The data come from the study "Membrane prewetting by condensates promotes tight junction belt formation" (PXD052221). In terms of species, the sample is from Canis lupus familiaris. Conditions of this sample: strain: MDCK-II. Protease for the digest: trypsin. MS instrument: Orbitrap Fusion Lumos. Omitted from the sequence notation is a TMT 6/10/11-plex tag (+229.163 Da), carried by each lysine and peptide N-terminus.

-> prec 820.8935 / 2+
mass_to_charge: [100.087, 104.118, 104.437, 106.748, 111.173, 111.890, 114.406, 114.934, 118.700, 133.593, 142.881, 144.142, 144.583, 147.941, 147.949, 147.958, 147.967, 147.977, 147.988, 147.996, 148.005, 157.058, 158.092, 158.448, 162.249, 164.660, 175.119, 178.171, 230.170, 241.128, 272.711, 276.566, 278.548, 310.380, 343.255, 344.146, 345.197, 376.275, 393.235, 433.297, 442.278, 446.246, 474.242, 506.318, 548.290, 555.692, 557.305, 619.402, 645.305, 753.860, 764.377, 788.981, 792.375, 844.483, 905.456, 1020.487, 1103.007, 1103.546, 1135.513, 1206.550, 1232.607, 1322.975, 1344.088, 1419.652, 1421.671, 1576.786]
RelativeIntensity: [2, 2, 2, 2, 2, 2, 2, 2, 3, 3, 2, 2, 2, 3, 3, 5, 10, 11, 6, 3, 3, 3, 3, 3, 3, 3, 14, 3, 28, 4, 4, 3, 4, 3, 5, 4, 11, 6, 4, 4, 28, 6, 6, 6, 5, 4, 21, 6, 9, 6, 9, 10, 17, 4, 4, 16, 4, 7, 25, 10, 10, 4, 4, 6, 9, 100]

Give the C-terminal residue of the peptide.
Arginine, written R.

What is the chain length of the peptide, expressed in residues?
12 residues.

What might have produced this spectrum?
DEGNFLDDALM(ox)R
P(correct): 99%
Could also be: none found

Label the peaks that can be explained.
intact tag 230.170
y4-CH4SO 442.278
b8 1135.513
y5-CH4SO 557.305
b5 792.375
b7 1020.487
y1 175.119
b1 345.197
b9 1206.550
a5 764.377
b4 645.305
y10-CH4SO 1103.546
b2 474.242
a2 446.246
b6 905.456
int(LDD) 344.146
y1-NH3 158.092